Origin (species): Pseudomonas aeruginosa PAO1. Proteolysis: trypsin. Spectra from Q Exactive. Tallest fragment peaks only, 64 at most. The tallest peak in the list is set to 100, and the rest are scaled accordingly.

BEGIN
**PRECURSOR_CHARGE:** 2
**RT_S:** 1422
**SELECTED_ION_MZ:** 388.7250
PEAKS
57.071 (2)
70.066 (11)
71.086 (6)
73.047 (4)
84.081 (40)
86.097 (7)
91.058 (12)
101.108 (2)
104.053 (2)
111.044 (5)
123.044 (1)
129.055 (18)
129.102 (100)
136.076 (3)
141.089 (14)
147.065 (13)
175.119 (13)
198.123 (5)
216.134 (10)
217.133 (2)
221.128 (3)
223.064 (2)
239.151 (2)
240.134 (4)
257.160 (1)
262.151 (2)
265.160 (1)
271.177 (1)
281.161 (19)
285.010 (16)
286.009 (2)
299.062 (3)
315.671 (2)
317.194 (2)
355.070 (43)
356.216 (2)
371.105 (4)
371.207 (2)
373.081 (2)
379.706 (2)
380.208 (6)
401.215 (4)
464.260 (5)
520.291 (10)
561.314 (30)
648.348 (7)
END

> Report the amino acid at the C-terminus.
Arginine, R.

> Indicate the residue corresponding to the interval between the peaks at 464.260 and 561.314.
Observed difference: 97.054. Matching residue: proline (P). Residue mass: 97.053.

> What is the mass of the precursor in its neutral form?
Multiplying (m/z − 1.00728) by 2 gives a neutral mass of 775.435 Da.

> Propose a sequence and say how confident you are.
- SKPFAAR (0.85)

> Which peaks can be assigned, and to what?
[(175.119, "y1"), (317.194, "y3"), (464.260, "y4"), (561.314, "y5"), (281.161, "y5^2"), (216.134, "b2"), (198.123, "b2-18"), (380.208, "precursor-17^2"), (70.066, "imm P"), (84.081, "imm K-17"), (101.108, "imm K")]

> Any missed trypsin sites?
Count: 0.

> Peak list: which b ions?
b2.

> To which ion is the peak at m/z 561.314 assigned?
The peak at m/z 561.314 is y5: the last 5 residues (PFAAR), charge 1+.

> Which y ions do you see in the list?
y1, y3, y4 and y5.